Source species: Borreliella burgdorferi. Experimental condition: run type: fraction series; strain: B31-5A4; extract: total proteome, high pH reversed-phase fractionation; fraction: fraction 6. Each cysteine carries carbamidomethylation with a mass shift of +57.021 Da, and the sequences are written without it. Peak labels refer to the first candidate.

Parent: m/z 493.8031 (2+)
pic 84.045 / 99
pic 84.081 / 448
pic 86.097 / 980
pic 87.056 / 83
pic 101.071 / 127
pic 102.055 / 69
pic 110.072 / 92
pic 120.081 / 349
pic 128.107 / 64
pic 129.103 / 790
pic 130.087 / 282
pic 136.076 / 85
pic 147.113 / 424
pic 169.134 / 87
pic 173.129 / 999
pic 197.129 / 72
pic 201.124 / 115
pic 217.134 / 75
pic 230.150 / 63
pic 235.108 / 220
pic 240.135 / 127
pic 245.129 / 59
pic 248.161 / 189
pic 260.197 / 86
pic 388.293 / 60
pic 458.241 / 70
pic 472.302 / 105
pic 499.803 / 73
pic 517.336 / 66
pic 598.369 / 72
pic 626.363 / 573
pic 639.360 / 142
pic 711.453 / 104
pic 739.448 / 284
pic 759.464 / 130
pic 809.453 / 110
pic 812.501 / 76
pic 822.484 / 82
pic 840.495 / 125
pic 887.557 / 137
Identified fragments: none made
ID: no peptide assigned
Precursor neutral mass: 985.592 Da